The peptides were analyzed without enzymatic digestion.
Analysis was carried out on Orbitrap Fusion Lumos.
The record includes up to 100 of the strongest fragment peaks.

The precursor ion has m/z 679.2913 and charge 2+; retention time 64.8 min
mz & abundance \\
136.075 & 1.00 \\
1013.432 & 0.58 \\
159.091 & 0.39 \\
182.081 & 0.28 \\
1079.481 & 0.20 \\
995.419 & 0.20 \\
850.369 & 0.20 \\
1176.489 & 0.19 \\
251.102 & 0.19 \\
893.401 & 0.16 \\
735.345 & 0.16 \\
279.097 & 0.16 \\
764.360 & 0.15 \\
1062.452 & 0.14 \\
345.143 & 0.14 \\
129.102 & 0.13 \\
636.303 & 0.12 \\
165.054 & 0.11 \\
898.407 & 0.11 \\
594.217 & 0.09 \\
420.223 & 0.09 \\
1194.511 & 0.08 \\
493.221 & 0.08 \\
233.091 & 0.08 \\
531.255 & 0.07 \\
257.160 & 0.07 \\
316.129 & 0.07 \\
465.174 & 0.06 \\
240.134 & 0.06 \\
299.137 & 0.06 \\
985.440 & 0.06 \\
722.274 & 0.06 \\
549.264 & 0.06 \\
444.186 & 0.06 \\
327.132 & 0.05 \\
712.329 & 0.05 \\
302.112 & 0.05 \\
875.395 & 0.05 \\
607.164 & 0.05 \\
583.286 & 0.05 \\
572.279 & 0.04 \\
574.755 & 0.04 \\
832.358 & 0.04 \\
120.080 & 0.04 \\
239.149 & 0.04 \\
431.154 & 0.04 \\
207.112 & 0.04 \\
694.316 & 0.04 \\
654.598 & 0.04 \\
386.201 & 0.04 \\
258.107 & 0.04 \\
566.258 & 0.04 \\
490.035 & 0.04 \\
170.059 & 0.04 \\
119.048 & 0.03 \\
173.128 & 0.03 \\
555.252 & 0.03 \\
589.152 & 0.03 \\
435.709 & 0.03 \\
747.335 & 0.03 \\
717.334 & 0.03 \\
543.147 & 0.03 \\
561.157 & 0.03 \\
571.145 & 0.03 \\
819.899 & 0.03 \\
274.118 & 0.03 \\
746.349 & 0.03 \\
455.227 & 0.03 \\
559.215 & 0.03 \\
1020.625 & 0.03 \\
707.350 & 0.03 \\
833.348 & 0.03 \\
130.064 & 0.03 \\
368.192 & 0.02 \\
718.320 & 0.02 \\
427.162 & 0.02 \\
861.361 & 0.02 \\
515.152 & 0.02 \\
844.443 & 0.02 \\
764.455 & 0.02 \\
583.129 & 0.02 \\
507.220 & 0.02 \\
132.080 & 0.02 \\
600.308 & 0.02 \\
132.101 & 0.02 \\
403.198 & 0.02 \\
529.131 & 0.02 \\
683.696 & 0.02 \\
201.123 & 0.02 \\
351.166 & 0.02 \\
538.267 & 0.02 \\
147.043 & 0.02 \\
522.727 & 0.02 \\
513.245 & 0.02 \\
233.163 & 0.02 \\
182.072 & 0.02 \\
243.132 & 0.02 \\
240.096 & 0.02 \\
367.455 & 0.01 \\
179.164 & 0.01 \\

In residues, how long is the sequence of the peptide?
9 residues.

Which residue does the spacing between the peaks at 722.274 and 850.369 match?
The gap is 128.095, which matches lysine (K), residue mass 128.095.

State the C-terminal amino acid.
Tyrosine [Y].

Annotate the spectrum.
136.075  Y immonium
1013.432  b7
159.091  W immonium
182.081  y1
1079.481  y7
995.419  b7-H2O
850.369  b6
1176.489  b8
251.102  a2
893.401  y6
279.097  b2
764.360  y5
1062.452  y7-NH3
345.143  y2
636.303  y4
594.217  b4
420.223  internal-QKY
1194.511  y8
257.160  internal-QK
316.129  internal-WE
465.174  b3
985.440  a7
722.274  b5
549.264  internal-EQKY
444.186  internal-WEQ
327.132  y2-H2O
302.112  internal-DW
875.395  y6-H2O
583.286  internal-QKYY
572.279  internal-WEQK
832.358  b6-H2O
431.154  internal-DWE
386.201  internal-EQK
258.107  internal-EQ
747.335  y5-NH3
274.118  internal-DW-CO
455.227  internal-KYY
559.215  internal-DWEQ
833.348  b6-NH3
368.192  internal-EQK-H2O
507.220  b7(2+)
240.096  internal-EQ-H2O

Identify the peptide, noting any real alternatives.
- YDWEQKYYY 99%

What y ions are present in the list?
y1, y2, y4, y5, y6, y7 and y8.

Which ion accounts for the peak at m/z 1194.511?
m/z: 1194.511 | Ion: y8 | Description: the last 8 residues (DWEQKYYY), charge 1+

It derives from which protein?
Enhancer of mRNA-decapping protein 4 (EDC4, Q6P2E9, Homo sapiens), residues 126 to 134.

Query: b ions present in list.
b2, b3, b4, b5, b6, b7 and b8.